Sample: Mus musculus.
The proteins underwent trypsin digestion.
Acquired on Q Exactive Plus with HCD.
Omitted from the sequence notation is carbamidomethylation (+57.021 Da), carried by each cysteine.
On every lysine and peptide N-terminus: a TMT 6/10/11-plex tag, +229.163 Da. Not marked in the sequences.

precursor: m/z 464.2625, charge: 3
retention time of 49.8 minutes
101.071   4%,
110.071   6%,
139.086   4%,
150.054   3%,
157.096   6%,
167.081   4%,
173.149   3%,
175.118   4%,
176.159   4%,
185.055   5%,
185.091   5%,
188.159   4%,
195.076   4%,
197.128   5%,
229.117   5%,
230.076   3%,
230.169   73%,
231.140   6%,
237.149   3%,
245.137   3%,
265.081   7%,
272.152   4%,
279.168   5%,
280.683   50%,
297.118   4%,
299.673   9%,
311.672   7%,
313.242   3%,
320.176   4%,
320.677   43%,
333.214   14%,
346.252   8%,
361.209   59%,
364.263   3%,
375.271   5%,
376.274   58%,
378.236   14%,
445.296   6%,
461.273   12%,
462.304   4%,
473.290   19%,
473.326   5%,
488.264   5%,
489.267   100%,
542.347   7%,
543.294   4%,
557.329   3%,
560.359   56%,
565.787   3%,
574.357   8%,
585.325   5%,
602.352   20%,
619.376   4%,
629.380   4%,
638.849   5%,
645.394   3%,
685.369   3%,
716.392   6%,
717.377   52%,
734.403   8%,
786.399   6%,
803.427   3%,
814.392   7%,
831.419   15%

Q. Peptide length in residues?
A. The peptide is 8 residues long.

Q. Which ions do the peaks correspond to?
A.
m/z 376.274: y(1)
m/z 560.359: y(3)
m/z 280.683: y(3)++
m/z 361.209: b(1)
m/z 489.267: b(2)
m/z 602.352: b(3)
m/z 717.377: b(4)
m/z 831.419: b(5)
m/z 445.296: y(2)-H2O
m/z 542.347: y(3)-H2O
m/z 585.325: b(3)-NH3
m/z 814.392: b(5)-NH3
m/z 333.214: a(1)
m/z 461.273: a(2)
m/z 574.357: a(3)
m/z 803.427: a(5)
m/z 157.096: internal PS-CO
m/z 167.081: internal PS-H2O
m/z 185.091: internal PS
m/z 229.117: internal LD
m/z 230.076: internal DN
m/z 101.071: imm Q
m/z 230.169: intact tag

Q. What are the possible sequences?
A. {"MQLDNPSK": "99%"}

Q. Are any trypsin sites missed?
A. Missed cleavages: none.

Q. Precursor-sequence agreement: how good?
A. m/z calculated: 464.2637. Resulting error: -2.5 ppm.

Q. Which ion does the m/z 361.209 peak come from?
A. At m/z 361.209: b(1), corresponding to the first residue (M), charge 1+.

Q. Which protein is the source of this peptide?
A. Acetyl-CoA carboxylase 1 (Acaca, Q5SWU9), residues 817 to 824.